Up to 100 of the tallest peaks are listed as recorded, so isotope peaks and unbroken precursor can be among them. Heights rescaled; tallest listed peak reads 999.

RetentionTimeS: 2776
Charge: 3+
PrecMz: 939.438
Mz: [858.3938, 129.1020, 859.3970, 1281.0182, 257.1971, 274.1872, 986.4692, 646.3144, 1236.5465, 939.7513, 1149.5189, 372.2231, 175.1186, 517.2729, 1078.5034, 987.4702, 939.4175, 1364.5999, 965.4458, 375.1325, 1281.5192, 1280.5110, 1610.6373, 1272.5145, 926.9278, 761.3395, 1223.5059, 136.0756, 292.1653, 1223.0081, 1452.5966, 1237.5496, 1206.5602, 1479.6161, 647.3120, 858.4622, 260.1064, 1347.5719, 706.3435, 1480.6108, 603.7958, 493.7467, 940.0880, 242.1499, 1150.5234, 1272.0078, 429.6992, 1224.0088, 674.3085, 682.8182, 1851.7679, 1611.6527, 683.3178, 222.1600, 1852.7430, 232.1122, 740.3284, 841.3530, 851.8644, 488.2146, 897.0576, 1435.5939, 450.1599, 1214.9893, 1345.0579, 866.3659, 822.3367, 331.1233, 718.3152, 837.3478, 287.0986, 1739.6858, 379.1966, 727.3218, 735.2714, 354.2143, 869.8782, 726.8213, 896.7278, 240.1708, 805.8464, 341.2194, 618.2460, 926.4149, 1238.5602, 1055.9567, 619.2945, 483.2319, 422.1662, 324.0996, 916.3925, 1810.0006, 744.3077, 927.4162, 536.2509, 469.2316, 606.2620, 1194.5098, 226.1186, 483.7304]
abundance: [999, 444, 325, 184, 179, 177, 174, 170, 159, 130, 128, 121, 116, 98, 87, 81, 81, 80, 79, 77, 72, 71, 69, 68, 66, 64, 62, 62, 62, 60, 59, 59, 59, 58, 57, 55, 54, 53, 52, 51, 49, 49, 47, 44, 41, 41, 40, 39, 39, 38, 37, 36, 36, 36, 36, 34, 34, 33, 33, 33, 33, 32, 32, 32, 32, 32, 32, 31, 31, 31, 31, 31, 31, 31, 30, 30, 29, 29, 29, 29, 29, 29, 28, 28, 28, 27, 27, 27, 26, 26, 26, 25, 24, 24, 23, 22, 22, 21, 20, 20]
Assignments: y7+ at 858.3938; b2++ at 129.1020; y7+ isotope at 859.3970; b2+ at 257.1971; y2+ at 274.1872; y8+ at 986.4692; y5+ at 646.3144; b3+ at 372.2231; y1+ at 175.1186; y4+ at 517.2729; y8+ isotope at 987.4702; b8+ at 965.4458; int. QMD at 375.1325; y6+ at 761.3395; imm Y at 136.0756; int. YK at 292.1653; y5+ isotope at 647.3120; int. C[Carbamidomethyl]V at 260.1064; b6+ at 706.3435; b10++ at 603.7958; y8++ at 493.7467; int. LQ at 242.1499; y7++ at 429.6992; y11-NH3++ at 674.3085; y11++ at 682.8182; y11++ isotope at 683.3178; int. C[Carbamidomethyl]V-CO at 232.1122; y12++ at 740.3284; y7-NH3+ at 841.3530; int. LQMD at 488.2146; int. N[Deamidated]GNY at 450.1599; b7+ at 866.3659; int. DQS at 331.1233; b12-NH3++ at 718.3152; int. N[Deamidated]GN at 287.0986; int. SYK at 379.1966; b12++ isotope at 727.3218; b3-H2O+ at 354.2143; y14++ at 869.8782; b12++ at 726.8213; b2-NH3+ at 240.1708; y13++ at 805.8464; int. VLQ at 341.2194; y15++ at 926.4149; y17++ at 1055.9567; b8++ at 483.2319; int. YC[Carbamidomethyl] at 324.0996; y6-NH3+ at 744.3077; int. YC[Carbamidomethyl]VL at 536.2509; y19++ at 1194.5098; b8++ isotope at 483.7304
Proposed peptide: KKN[Deamidated]GNYC[Carbamidomethyl]VLQMDQSYKPDENEVR, probable, 95%
Elemental formula: C118H186N34O42S2
Theoretical neutral mass: 2815.2905 Da
Bonds covered: 17 of 22
Protein: Bifunctional purine biosynthesis protein ATIC (ATIC, P31939)
Organism: Homo sapiens
Observed mass: 2815.292 Da
Order not shown by the fragments: N5-Y6, Q13-Y15, N20-E21

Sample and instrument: Origin (species): Homo sapiens. Conditions of this sample: clinical group: histologically normal; time: adult; material: ovary; extract: basic reversed-phase peptide fractionation; method: basic reversed-phase fractionation, LTQ Orbitrap Elite; fraction: 03. For digestion, trypsin was used. MS/MS fragmentation: HCD.